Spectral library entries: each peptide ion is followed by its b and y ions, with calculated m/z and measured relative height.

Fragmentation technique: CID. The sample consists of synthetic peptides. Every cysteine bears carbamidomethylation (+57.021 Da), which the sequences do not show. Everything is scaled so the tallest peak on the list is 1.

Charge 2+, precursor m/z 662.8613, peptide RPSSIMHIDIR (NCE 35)
mass=254.16, height=0.02 <b2>
mass=271.16, height=0.04 <b5²⁺>
mass=288.20, height=0.60 <y2>
mass=327.19, height=0.01 <y5²⁺>
mass=341.19, height=0.01 <b3>
mass=403.23, height=0.03 <y3>
mass=405.21, height=0.01 <b7²⁺>
mass=428.23, height=0.01 <b4>
mass=449.25, height=0.01 <y7²⁺>
mass=516.31, height=0.04 <y4>
mass=519.26, height=0.08 <b9²⁺>
mass=536.28, height=0.01 <y9²⁺>
mass=541.31, height=0.03 <b5>
mass=575.81, height=0.05 <b10²⁺>
mass=584.81, height=0.05 <y10²⁺>
mass=653.37, height=0.71 <y5>
mass=672.35, height=0.02 <b6>
mass=784.41, height=0.01 <y6>
mass=809.41, height=0.01 <b7>
mass=897.50, height=0.01 <y7>
mass=922.49, height=0.01 <b8>
mass=984.53, height=0.01 <y8>
mass=1037.52, height=1.00 <b9>
mass=1071.56, height=0.03 <y9>
mass=1150.60, height=0.03 <b10>
mass=1168.61, height=0.05 <y10>

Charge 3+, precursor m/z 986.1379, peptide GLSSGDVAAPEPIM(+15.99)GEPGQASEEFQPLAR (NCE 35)
mass=359.24, height=0.01 <y3>
mass=366.21, height=0.01 <y6²⁺>
mass=402.20, height=0.01 <b5>
mass=456.29, height=0.10 <y4>
mass=495.26, height=0.02 <y8²⁺>
mass=517.23, height=0.01 <b6>
mass=574.29, height=0.01 <y10²⁺>
mass=584.35, height=0.04 <y5>
mass=616.29, height=0.06 <b7>
mass=638.32, height=0.04 <y11²⁺>
mass=666.83, height=0.02 <y12²⁺>
mass=687.33, height=0.10 <b8>
mass=715.36, height=0.11 <y13²⁺>
mass=731.42, height=0.03 <y6>
mass=758.37, height=0.21 <b9>
mass=779.88, height=0.04 <y14²⁺>
mass=808.39, height=0.08 <y15²⁺>
mass=860.46, height=0.06 <y7>
mass=881.91, height=0.10 <y16²⁺>
mass=938.45, height=0.04 <y17²⁺>
mass=989.51, height=0.01 <y8>
mass=1051.50, height=0.03 <y19²⁺>
mass=1076.54, height=0.04 <y9>
mass=1081.52, height=0.06 <b12>
mass=1100.02, height=1.00 <y20²⁺>
mass=1147.57, height=0.08 <y10>
mass=1171.06, height=0.15 <y22²⁺>
mass=1194.60, height=0.08 <b13>
mass=1220.59, height=0.05 <y23²⁺>
mass=1275.63, height=0.04 <y11>
mass=1278.11, height=0.02 <y24²⁺>
mass=1332.65, height=0.02 <y12>
mass=1341.64, height=0.06 <b14>
mass=1350.13, height=0.01 <y26²⁺>
mass=1393.65, height=0.01 <y27²⁺>
mass=1398.66, height=0.02 <b15>
mass=1429.71, height=0.09 <y13>
mass=1450.19, height=0.01 <y28²⁺>
mass=1527.70, height=0.08 <b16>
mass=1558.75, height=0.01 <y14>
mass=1615.77, height=0.01 <y15>
mass=1681.77, height=0.01 <b18>
mass=1809.83, height=0.01 <b19>

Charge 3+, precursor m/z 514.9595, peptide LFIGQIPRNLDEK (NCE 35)
mass=147.11, height=0.01 <y1>
mass=196.09, height=0.01 <y3²⁺>
mass=252.64, height=0.01 <y4²⁺>
mass=261.16, height=1.00 <b2>
mass=276.16, height=0.17 <y2>
mass=309.66, height=0.01 <y5²⁺>
mass=374.24, height=0.12 <b3>
mass=391.18, height=0.01 <y3>
mass=431.27, height=0.01 <b4>
mass=436.24, height=0.05 <y7²⁺>
mass=463.28, height=0.01 <b8²⁺>
mass=492.78, height=0.04 <y8²⁺>
mass=504.27, height=0.02 <y4>
mass=556.81, height=0.07 <y9²⁺>
mass=559.32, height=0.01 <b5>
mass=576.85, height=0.01 <b10²⁺>
mass=585.32, height=0.99 <y10²⁺>
mass=618.31, height=0.01 <y5>
mass=634.36, height=0.20 <b11²⁺>
mass=672.41, height=0.04 <b6>
mass=698.88, height=0.01 <b12²⁺>
mass=715.39, height=0.69 <y12²⁺>
mass=769.46, height=0.01 <b7>
mass=871.46, height=0.01 <y7>
mass=925.56, height=0.01 <b8>
mass=984.55, height=0.01 <y8>
mass=1039.60, height=0.01 <b9>
mass=1112.61, height=0.01 <y9>

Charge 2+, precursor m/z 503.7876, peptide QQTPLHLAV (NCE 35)
mass=189.12, height=0.07 <y2>
mass=257.12, height=0.09 <b2>
mass=302.21, height=0.05 <y3>
mass=325.21, height=0.11 <y6²⁺>
mass=353.19, height=0.03 <b6²⁺>
mass=358.17, height=0.06 <b3>
mass=375.73, height=0.08 <y7²⁺>
mass=409.73, height=0.22 <b7²⁺>
mass=439.27, height=0.15 <y4>
mass=445.25, height=0.80 <b8²⁺>
mass=455.22, height=0.01 <b4>
mass=552.35, height=0.03 <y5>
mass=568.31, height=0.01 <b5>
mass=649.40, height=1.00 <y6>
mass=705.37, height=0.05 <b6>
mass=750.45, height=0.27 <y7>
mass=818.45, height=0.05 <b7>
mass=878.51, height=0.01 <y8>
mass=889.49, height=0.02 <b8>

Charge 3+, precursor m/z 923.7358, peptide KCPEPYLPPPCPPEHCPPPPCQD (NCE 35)
mass=262.10, height=0.01 <y2>
mass=386.19, height=0.03 <b3>
mass=422.13, height=0.04 <y3>
mass=493.24, height=0.03 <b8²⁺>
mass=515.23, height=0.05 <b4>
mass=519.19, height=0.09 <y4>
mass=554.22, height=0.04 <y9²⁺>
mass=590.30, height=0.11 <b10²⁺>
mass=612.28, height=0.04 <b5>
mass=616.24, height=0.19 <y5>
mass=618.74, height=0.02 <y10²⁺>
mass=667.27, height=0.01 <y11²⁺>
mass=670.31, height=0.12 <b11²⁺>
mass=713.29, height=0.15 <y6>
mass=715.79, height=0.41 <y12²⁺>
mass=767.37, height=0.10 <b13²⁺>
mass=775.34, height=0.11 <b6>
mass=810.35, height=0.22 <y7>
mass=844.34, height=0.12 <y14²⁺>
mass=888.43, height=0.85 <b7>
mass=892.86, height=0.10 <y15²⁺>
mass=900.42, height=0.07 <b15²⁺>
mass=941.39, height=1.00 <y16²⁺>
mass=970.38, height=0.05 <y8>
mass=980.43, height=0.19 <b16²⁺>
mass=985.48, height=0.07 <b8>
mass=1028.96, height=0.22 <b17²⁺>
mass=1077.48, height=0.38 <b18²⁺>
mass=1079.46, height=0.02 <y18²⁺>
mass=1082.53, height=0.03 <b9>
mass=1107.43, height=0.06 <y9>
mass=1126.01, height=0.42 <b19²⁺>
mass=1179.59, height=0.02 <b10>
mass=1192.51, height=0.01 <y20²⁺>
mass=1236.48, height=0.03 <y10>
mass=1254.55, height=0.54 <b21²⁺>
mass=1318.58, height=0.01 <b22²⁺>
mass=1321.05, height=0.15 <y22²⁺>
mass=1333.53, height=0.03 <y11>
mass=1339.62, height=0.16 <b11>
mass=1430.58, height=0.05 <y12>
mass=1436.67, height=0.01 <b12>
mass=1533.72, height=0.04 <b13>
mass=1590.61, height=0.01 <y13>
mass=1662.77, height=0.01 <b14>
mass=1687.67, height=0.01 <y14>

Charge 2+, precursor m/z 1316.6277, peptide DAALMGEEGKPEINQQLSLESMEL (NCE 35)
mass=371.19, height=0.01 <b4>
mass=392.18, height=0.02 <y3>
mass=479.22, height=0.05 <y4>
mass=502.23, height=0.11 <b5>
mass=559.25, height=0.05 <b6>
mass=608.26, height=0.13 <y5>
mass=671.32, height=0.02 <b13²⁺>
mass=688.30, height=0.18 <b7>
mass=721.34, height=0.10 <y6>
mass=728.34, height=0.04 <b14²⁺>
mass=792.37, height=0.02 <b15²⁺>
mass=808.38, height=0.20 <y7>
mass=817.34, height=0.35 <b8>
mass=856.40, height=0.14 <b16²⁺>
mass=874.36, height=0.24 <b9>
mass=908.46, height=0.02 <y16²⁺>
mass=912.94, height=0.20 <b17²⁺>
mass=921.46, height=0.14 <y8>
mass=956.46, height=0.08 <b18²⁺>
mass=1002.46, height=0.67 <b10>
mass=1013.00, height=0.10 <b19²⁺>
mass=1037.50, height=0.02 <y18²⁺>
mass=1049.52, height=0.15 <y9>
mass=1066.01, height=0.22 <y19²⁺>
mass=1077.52, height=0.37 <b20²⁺>
mass=1099.51, height=0.04 <b11>
mass=1121.04, height=0.10 <b21²⁺>
mass=1131.54, height=0.20 <y20²⁺>
mass=1177.58, height=0.40 <y10>
mass=1186.56, height=0.33 <b22²⁺>
mass=1223.60, height=0.08 <y22²⁺>
mass=1228.55, height=0.16 <b12>
mass=1259.11, height=0.04 <y23²⁺>
mass=1291.62, height=0.25 <y11>
mass=1341.64, height=0.49 <b13>
mass=1404.70, height=0.05 <y12>
mass=1455.68, height=0.20 <b14>
mass=1533.75, height=0.02 <y13>
mass=1583.74, height=0.25 <b15>
mass=1630.80, height=1.00 <y14>
mass=1711.80, height=0.27 <b16>
mass=1758.89, height=0.07 <y15>
mass=1815.92, height=0.19 <y16>
mass=1824.88, height=0.70 <b17>
mass=1911.91, height=0.20 <b18>
mass=1944.96, height=0.06 <y17>